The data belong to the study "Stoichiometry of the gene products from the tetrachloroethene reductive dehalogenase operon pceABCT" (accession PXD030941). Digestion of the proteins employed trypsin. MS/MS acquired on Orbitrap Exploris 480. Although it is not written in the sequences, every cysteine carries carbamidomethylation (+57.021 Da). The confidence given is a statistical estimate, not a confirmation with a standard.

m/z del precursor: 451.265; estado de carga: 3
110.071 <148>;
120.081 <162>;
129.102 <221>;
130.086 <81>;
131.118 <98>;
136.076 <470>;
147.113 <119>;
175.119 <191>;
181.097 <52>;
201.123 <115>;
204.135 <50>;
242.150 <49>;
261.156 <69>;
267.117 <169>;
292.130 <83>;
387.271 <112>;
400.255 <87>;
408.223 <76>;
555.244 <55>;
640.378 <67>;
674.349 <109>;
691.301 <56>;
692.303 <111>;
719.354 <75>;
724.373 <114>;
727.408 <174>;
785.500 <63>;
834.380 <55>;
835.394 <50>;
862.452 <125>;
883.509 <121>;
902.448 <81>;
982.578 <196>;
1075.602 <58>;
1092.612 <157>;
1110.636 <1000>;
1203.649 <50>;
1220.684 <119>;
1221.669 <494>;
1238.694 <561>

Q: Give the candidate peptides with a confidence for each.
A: LQQVRPQDIVR
Reliability: 99%
Competing matches: n/a

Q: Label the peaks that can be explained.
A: [(175.12, "y1"), (242.15, "b2"), (387.27, "y3"), (727.41, "y6"), (883.51, "y7"), (982.58, "y8"), (1110.64, "y9"), (1220.68, "y10-H2O"), (1221.67, "y10-NH3"), (1238.69, "y10")]

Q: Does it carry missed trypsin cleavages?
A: None.

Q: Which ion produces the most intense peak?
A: m/z 1110.636 is labelled y9, which refers to the last 9 residues (QVRPQDIVR), charge 1+.

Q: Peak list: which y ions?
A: y1, y3, y6, y7, y8, y9 and y10.

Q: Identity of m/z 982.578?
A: The peak at m/z 982.578 is y8: the last 8 residues (VRPQDIVR), charge 1+.